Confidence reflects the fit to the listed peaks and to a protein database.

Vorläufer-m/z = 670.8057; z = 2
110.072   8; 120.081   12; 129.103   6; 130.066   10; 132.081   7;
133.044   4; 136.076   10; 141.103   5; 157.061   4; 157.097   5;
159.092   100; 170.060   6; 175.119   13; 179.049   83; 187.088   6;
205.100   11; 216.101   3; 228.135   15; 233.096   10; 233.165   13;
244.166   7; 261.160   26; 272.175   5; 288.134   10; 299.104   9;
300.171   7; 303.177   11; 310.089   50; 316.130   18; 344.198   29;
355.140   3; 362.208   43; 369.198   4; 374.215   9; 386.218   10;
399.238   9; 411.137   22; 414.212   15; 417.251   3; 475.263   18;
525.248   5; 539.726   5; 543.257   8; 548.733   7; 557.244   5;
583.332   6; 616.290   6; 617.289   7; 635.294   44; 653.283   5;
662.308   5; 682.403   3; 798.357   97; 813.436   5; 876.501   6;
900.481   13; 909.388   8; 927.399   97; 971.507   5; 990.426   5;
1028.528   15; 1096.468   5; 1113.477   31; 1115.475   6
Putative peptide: GGLWEYC(cam)TAGAR
Reliability: very high, 99%
Modified residues: carbamidomethylation on C7; Precursor mass error: -0.8 ppm; Bonds covered: 8 of 11; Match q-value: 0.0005; Neutral mass: 1339.597 Da; Order not shown by the fragments: G1-L3, G10-A11
Marked peaks:
133.044  immonium C(cam)
136.076  immonium Y
159.092  immonium W
175.119  y1
228.135  b3
272.175  internal LW-CO
288.134  internal WE-CO
300.171  internal LW
303.177  y3
316.130  internal WE
374.215  y4
386.218  a4
414.212  b4
475.263  y5
525.248  b5-H2O
543.257  b5
548.733  y9-NH3 2+
557.244  y9 2+
635.294  y6
798.357  y7
909.388  y8-H2O
927.399  y8
1113.477  y9

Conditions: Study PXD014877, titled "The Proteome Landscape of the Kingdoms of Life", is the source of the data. Sample details: organism: Gallus gallus; fraction: high-pH fraction 7. Cleaved with trypsin. Acquisition details: instrument Q Exactive, fragmentation HCD.